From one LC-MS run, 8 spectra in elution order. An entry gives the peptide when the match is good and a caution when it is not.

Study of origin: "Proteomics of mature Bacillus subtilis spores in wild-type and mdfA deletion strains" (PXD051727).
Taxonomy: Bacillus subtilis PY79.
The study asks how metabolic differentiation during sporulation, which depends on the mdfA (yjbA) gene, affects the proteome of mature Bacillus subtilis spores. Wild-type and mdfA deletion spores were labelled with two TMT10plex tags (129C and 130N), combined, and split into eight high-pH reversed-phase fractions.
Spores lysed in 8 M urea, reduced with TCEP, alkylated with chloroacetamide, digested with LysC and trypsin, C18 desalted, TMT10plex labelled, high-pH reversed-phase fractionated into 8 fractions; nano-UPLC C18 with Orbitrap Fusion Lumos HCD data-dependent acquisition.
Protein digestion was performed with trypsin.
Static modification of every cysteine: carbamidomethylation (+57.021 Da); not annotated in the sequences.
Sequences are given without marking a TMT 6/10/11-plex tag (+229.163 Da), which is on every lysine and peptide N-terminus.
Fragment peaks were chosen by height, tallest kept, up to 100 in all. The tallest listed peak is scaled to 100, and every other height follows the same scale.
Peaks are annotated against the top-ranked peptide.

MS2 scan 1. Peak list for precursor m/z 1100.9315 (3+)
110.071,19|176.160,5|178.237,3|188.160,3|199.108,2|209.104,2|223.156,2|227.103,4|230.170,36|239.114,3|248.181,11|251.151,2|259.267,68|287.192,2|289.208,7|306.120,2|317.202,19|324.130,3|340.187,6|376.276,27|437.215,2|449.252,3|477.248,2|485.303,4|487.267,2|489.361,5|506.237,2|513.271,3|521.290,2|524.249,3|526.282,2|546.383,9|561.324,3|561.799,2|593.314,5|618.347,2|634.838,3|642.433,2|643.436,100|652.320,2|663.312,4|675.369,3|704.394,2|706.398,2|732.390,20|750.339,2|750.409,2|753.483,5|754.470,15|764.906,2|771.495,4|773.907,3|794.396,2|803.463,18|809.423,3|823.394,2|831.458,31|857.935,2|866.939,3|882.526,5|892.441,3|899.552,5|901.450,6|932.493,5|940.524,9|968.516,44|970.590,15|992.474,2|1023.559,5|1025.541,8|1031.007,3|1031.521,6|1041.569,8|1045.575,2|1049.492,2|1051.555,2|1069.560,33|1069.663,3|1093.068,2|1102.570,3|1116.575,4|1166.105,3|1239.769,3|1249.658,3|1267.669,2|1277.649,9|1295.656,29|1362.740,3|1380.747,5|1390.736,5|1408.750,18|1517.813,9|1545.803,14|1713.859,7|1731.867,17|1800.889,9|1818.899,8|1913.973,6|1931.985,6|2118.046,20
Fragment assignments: 376.276 y1 +K; 489.361 y2 +I; 546.383 y3 +G; 643.436 y4 +P; 771.495 y5 +Q; 899.552 y6 +Q; 970.590 y7 +A; 1069.663 y8 +V; 1239.769 y10 +GL; 317.202 b1 +S; 561.324 b3 +PF; 618.347 b4 +G; 675.369 b5 +G; 732.390 b6 +G; 831.458 b7 +V; 968.516 b8 +H; 1069.560 b9 +T; 1295.656 b11 +PE; 1408.750 b12 +L; 1545.803 b13 +H; 1731.867 b15 +AD; 1818.899 b16 +S; 1931.985 b17 +L; 2118.046 b19 +EG; 754.470 y5-NH3; 882.526 y6-NH3; 1051.555 b9-H2O; 526.282 b9-H2O++; 1277.649 b11-H2O; 1390.736 b12-H2O; 1713.859 b15-H2O; 1800.889 b16-H2O; 1913.973 b17-H2O; 289.208 a1; 704.394 a6; 803.463 a7; 940.524 a8; 1041.569 a9; 1267.669 a11; 1380.747 a12; 1517.813 a13; 199.108 int(TP); 209.104 int(HA); 223.156 int(LH-CO); 227.103 int(PE); 239.114 int(HT); 251.151 int(LH); 324.130 int(HAD); 340.187 int(PEL); 437.215 int(LHAD); 477.248 int(PELH); 663.312 int(PELHAD); 110.071 Imm-H; 230.170 tag ion
Putative IDs:
  SPFGGGVHTPELHADSLEGLVAQQPGIK as its M+1 isotope (prob. 99%)
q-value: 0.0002
Protein: Pyruvate dehydrogenase E1 component subunit beta (pdhB, P21882)
Residues: 117-144

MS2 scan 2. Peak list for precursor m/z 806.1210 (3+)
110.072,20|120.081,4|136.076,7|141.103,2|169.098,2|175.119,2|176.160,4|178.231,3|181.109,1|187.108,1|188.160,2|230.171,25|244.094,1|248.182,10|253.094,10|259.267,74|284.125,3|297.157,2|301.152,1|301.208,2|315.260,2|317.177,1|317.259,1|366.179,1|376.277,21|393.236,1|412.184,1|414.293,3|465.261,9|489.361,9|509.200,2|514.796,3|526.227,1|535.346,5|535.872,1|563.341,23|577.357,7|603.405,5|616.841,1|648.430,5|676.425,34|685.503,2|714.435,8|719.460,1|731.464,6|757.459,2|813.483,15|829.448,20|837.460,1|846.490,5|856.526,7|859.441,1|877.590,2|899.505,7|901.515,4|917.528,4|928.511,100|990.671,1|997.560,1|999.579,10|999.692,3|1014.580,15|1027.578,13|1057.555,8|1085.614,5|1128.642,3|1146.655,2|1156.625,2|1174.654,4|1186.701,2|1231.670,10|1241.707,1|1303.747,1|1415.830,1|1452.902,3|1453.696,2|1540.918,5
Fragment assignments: 376.277 y1 +K; 489.361 y2 +I; 603.405 y3 +N; 731.464 y4 +Q; 846.490 y5 +D; 917.528 y6 +A; 1014.580 y7 +P; 1085.614 y8 +A; 1241.707 y10 +GV; 393.236 b1 +Y; 563.341 b3 +GL; 676.425 b4 +I; 813.483 b5 +H; 928.511 b6 +D; 1027.578 b7 +V; 1174.654 b8 +F; 1231.670 b9 +G; 714.435 y4-NH3; 997.560 y7-NH3; 535.346 a3; 648.430 a4; 999.579 a7; 1146.655 a8; 141.103 int(AP-CO); 169.098 int(AP); 244.094 int(DQ); 253.094 int(HD); 284.125 int(PAD); 366.179 int(IHD); 412.184 int(PADQ); 526.227 int(PADQN); 110.072 Imm-H; 120.081 Imm-F; 136.076 Imm-Y; 230.171 tag ion
Putative IDs:
  YGLIHDVFGVAPADQNIK as its M+1 isotope (prob. 99%)
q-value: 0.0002
Protein: Petrobactin-binding protein YclQ (yclQ, P94421)
Residues: 213-230

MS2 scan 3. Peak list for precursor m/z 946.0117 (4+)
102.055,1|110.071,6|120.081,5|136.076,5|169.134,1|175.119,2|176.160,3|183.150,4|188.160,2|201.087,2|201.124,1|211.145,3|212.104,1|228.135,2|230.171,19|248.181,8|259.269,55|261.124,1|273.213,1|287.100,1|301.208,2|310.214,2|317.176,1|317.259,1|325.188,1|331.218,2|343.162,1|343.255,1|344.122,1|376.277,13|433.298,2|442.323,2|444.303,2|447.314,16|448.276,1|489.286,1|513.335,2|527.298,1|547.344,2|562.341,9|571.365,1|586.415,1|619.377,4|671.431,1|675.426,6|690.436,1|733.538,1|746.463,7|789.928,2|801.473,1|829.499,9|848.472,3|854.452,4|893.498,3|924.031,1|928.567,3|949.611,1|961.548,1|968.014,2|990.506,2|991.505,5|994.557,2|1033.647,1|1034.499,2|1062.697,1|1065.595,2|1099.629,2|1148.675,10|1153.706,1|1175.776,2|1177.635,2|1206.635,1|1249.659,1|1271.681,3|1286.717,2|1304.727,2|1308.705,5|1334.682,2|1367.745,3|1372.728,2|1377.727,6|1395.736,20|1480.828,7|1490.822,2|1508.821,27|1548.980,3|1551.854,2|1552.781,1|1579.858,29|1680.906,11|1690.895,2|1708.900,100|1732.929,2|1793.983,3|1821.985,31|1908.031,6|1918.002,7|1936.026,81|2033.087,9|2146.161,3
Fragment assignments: 376.277 y1 +K; 447.314 y2 +A; 562.341 y3 +D; 675.426 y4 +L; 746.463 y5 +A; 893.498 y6 +M[Oxidation]; 301.208 b1 +A; 448.276 b2 +F; 547.344 b3 +V; 1033.647 b5 +EK; 1148.675 b6 +D; 1308.705 b7 +C; 1395.736 b8 +S; 1508.821 b9 +I; 1579.858 b10 +A; 1708.900 b11 +E; 1821.985 b12 +I; 1936.026 b13 +N; 2033.087 b14 +P; 2146.161 b15 +L; 829.499 y6-CH4SO; 928.567 y7-CH4SO; 1099.629 y9-CH4SO; 1271.681 y11-CH4SO; 1372.728 y12-CH4SO; 1377.727 b8-H2O; 1490.822 b9-H2O; 1690.895 b11-H2O; 1918.002 b13-H2O; 273.213 a1; 1367.745 a8; 1480.828 a9; 1551.854 a10; 1680.906 a11; 1793.983 a12; 1908.031 a13; 183.150 int(PL-CO); 201.087 int(AE); 201.124 int(SI); 211.145 int(PL); 212.104 int(NP); 228.135 int(IN); 287.100 int(DGN); 310.214 int(PLV); 325.188 int(INP); 344.122 int(GDGN); 102.055 Imm-E; 120.081 Imm-F; 230.171 tag ion
Putative IDs:
  AFVEKDCSIAEINPLVVTGDGNVM[Oxidation]ALDAK as its M+1 isotope (prob. 95%)
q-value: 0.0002
Protein: Succinate--CoA ligase [ADP-forming] subunit beta (sucC, P80886)
Residues: 187-215

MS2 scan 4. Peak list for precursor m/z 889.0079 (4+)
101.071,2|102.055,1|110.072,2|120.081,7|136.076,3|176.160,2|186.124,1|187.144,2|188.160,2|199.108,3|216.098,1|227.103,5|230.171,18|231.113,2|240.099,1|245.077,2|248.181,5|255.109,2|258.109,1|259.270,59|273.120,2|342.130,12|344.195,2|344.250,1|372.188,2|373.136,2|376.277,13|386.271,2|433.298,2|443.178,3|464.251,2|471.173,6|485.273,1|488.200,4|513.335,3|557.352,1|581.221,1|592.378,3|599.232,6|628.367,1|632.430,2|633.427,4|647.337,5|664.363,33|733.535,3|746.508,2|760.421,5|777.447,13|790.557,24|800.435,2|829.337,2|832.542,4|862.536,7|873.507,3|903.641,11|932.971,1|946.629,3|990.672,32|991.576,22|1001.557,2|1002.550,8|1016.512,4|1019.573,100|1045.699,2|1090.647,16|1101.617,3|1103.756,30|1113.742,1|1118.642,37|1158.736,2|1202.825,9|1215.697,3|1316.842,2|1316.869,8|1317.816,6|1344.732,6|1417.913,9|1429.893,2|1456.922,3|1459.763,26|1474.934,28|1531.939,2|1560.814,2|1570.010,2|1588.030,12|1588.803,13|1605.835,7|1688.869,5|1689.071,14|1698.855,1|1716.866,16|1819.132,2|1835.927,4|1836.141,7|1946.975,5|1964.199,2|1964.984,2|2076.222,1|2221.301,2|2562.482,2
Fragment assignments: 376.277 y1 +K; 733.535 y2 +K; 790.557 y3 +G; 903.641 y4 +I; 990.672 y5 +S; 1103.756 y6 +L; 1202.825 y7 +V; 1316.869 y8 +N; 1417.913 y9 +T; 1474.934 y10 +G; 1588.030 y11 +L; 1689.071 y12 +T; 1836.141 y13 +F; 1964.199 y14 +Q; 386.271 b1 +R; 664.363 b3 +YD; 777.447 b4 +L; 1019.573 b6 +IE; 1118.642 b7 +V; 1215.697 b8 +P; 1344.732 b9 +E; 1459.763 b10 +D; 1588.803 b11 +E; 1716.866 b12 +Q; 1964.984 b14 +FT; 1456.922 y10-H2O; 1570.010 y11-H2O; 2076.222 y15-NH3; 647.337 b3-NH3; 760.421 b4-NH3; 873.507 b5-NH3; 1001.557 b6-H2O; 1002.550 b6-NH3; 1101.617 b7-NH3; 1698.855 b12-H2O; 1946.975 b14-H2O; 991.576 a6; 1090.647 a7; 1560.814 a11; 1688.869 a12; 199.108 int(PE-CO); 216.098 int(TN); 227.103 int(PE); 240.099 int(EQ-H2O); 245.077 int(ED); 255.109 int(GTN-H2O); 258.109 int(EQ); 273.120 int(GTN); 342.130 int(PED); 372.188 int(GTNV); 373.136 int(DEQ); 471.173 int(PEDE); 599.232 int(PEDEQ); 101.071 Imm-Q; 102.055 Imm-E; 120.081 Imm-F; 136.076 Imm-Y; 230.171 tag ion
Putative IDs:
  RYDLIEVPEDEQFTLGTNVLSIGKK as its M+1 isotope (prob. 99%)
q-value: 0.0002
Protein: Uncharacterized protein YkgA (ykgA, O34497)
Residues: 214-238

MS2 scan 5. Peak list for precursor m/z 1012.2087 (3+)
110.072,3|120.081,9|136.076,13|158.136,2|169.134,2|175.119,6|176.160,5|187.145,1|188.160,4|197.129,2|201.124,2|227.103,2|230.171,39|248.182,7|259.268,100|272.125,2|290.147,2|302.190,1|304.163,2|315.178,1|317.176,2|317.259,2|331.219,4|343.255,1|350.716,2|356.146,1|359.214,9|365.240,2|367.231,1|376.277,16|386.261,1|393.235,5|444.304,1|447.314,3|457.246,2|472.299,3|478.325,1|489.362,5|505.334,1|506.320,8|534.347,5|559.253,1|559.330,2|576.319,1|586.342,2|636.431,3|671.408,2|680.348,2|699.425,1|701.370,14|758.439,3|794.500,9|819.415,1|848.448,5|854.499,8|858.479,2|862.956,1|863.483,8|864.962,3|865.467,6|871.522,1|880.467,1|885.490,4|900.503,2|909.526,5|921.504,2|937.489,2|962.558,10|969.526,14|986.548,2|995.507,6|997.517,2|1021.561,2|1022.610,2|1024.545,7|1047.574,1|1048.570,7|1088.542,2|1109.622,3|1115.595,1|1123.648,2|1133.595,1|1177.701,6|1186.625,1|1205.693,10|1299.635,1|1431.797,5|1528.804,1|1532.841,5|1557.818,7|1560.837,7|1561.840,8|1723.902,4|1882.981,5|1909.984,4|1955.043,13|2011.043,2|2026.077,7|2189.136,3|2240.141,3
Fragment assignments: 376.277 y1 +K; 489.362 y2 +L; 636.431 y3 +F; 794.500 y5 +GT; 909.526 y6 +D; 1022.610 y7 +I; 359.214 b1 +E; 472.299 b2 +I; 586.342 b3 +N; 701.370 b4 +D; 1205.693 b6 +FK; 1431.797 b8 +PE; 1560.837 b9 +E; 1723.902 b10 +Y; 1909.984 b11 +W; 2011.043 b12 +T; 331.219 a1; 444.304 a2; 1177.701 a6; 1532.841 a9; 356.146 int(PEE); 120.081 Imm-F; 136.076 Imm-Y; 230.171 tag ion; 1561.840 b9 13C
Putative IDs:
  EINDFKPEEYWTIDGTFLK as its M+2 isotope (prob. 99%)
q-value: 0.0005
Protein: DNA topoisomerase 1 (topA, P39814)
Residues: 181-199

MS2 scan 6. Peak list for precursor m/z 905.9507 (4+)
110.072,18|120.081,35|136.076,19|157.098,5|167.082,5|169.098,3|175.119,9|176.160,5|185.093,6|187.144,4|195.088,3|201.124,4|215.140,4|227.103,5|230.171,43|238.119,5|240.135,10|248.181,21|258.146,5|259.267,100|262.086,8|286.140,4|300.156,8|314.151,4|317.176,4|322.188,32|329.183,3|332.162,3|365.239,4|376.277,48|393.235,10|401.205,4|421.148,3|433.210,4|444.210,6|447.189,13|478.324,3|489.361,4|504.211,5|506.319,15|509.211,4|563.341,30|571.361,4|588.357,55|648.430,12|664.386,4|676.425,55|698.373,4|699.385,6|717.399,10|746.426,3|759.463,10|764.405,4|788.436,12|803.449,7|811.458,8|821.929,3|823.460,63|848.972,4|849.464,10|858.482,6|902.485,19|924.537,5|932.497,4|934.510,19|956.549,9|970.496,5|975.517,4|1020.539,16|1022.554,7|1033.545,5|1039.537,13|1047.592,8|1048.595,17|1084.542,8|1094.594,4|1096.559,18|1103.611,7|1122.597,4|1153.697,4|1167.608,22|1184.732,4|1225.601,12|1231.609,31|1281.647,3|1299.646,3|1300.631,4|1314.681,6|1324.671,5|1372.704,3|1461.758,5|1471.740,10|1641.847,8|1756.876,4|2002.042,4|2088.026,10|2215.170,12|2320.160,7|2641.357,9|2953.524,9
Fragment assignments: 376.277 y1 +K; 588.357 y3 +PD; 717.399 y4 +E; 788.436 y5 +A; 902.485 y6 +N; 1039.537 y7 +H; 1096.559 y8 +G; 1225.601 y9 +E; 1324.671 y10 +V; 1471.740 y11 +F; 1641.847 y13 +GI; 393.235 b1 +Y; 506.319 b2 +I; 563.341 b3 +G; 676.425 b4 +I; 823.460 b5 +M[Oxidation]; 699.385 y4-H2O; 759.463 b5-CH4SO; 365.239 a1; 478.324 a2; 648.430 a4; 157.098 int(GV); 167.082 int(PS-H2O); 185.093 int(PS); 195.088 int(GH); 227.103 int(EP); 286.140 int(VEG); 300.156 int(EGI); 314.151 int(PSF-H2O); 332.162 int(PSF); 433.210 int(FVEG); 110.072 Imm-H; 120.081 Imm-F; 136.076 Imm-Y; 230.171 tag ion
Putative IDs:
  YIGIM[Oxidation]MN[Deamidated]FFGVPSFEGIFVEGHNAEPDK (prob. 75%)
  YIGIM[Oxidation]MNFFGVPSFEGIFVEGHNAEPDK as its M+1 isotope (prob. 15%)
Either deamidation, or the instrument picked a heavier isotope.
Protein: FMN dependent NADH:quinone oxidoreductase (azoRB, A0AAP2PZH6)
Residues: 165-192

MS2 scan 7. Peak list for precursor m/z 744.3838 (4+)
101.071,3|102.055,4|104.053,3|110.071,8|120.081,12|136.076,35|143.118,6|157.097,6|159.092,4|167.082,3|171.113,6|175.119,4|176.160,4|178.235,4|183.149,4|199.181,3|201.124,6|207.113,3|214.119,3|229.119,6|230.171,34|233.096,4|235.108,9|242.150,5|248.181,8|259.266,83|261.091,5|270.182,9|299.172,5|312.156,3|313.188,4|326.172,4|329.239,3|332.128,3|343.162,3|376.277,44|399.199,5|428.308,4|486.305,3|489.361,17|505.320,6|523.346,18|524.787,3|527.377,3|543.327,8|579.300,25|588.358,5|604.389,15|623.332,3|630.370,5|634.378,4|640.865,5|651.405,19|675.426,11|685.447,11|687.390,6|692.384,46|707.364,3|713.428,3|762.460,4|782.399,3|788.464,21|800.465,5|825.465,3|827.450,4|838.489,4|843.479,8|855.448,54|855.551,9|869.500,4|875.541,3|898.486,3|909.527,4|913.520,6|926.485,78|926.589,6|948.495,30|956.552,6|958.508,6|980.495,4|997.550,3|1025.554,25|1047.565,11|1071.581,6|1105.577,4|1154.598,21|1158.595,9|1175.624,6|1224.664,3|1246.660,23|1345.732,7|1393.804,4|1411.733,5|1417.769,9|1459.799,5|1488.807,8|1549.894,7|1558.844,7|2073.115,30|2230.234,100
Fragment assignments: 376.277 y1 +K; 523.346 y2 +F; 651.405 y3 +Q; 788.464 y4 +H; 948.495 y5 +C; 1047.565 y6 +V; 1175.624 y7 +Q; 1246.660 y8 +A; 1345.732 y9 +V; 1558.844 y12 +AAA; 579.300 b3 +FSD; 692.384 b4 +L; 855.448 b5 +Y; 926.485 b6 +A; 1025.554 b7 +V; 1154.598 b8 +E; 634.378 y3-NH3; 1158.595 y7-NH3; 827.450 a5; 898.486 a6; 143.118 int(AV-CO); 171.113 int(AV); 201.124 int(DL-CO); 207.113 int(YA-CO); 214.119 int(AAA); 229.119 int(DL); 233.096 int(EM-CO); 235.108 int(YA); 242.150 int(AAV); 261.091 int(EM); 299.172 int(VAQ); 313.188 int(AAAV); 332.128 int(MEA); 343.162 int(EAAA); 101.071 Imm-Q; 102.055 Imm-E; 104.053 Imm-M; 110.071 Imm-H; 120.081 Imm-F; 136.076 Imm-Y; 230.171 tag ion
Putative IDs:
  FSDLYAVEMEAAAVAQVCHQFK as its M+2 isotope (prob. 99%)
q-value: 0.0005
Protein: 5'-methylthioadenosine/S-adenosylhomocysteine nucleosidase (mtnN, O32028)
Residues: 166-187

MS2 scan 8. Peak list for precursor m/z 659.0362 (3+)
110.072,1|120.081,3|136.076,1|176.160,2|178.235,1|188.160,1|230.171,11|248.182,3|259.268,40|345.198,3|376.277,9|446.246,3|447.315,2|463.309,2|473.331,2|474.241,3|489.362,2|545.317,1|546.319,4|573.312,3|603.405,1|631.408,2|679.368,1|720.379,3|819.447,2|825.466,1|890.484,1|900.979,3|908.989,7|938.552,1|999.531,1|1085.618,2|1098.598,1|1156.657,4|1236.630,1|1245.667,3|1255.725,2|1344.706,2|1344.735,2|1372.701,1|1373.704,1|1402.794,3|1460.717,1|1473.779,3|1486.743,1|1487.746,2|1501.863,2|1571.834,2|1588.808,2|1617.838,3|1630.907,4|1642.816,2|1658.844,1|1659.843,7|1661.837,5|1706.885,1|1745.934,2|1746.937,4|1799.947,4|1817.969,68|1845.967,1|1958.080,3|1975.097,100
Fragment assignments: 376.277 y1 +K; 489.362 y2 +L; 603.405 y3 +N; 825.466 y5 +AE[Cation:Na]; 938.552 y6 +L; 1085.618 y7 +F; 1156.657 y8 +A; 1255.725 y9 +V; 1402.794 y10 +F; 1501.863 y11 +V; 1630.907 y12 +E; 345.198 b1 +D; 474.241 b2 +E; 573.312 b3 +V; 720.379 b4 +F; 819.447 b5 +V; 890.484 b6 +A; 1372.701 b10; 1486.743 b11 +N; 446.246 a2; 545.317 a3; 1344.706 a10; 1975.097 parent; 120.081 Imm-F; 230.171 tag ion; 1373.704 b10 13C; 1487.746 b11 13C
Putative IDs:
  DEVFVAFLAENLK plus a sodium ion in place of a proton (+21.982 Da), site not determined (prob. 90%)
Protein: Oligoribonuclease NrnB (nrnB, O31824)
Residues: 380-392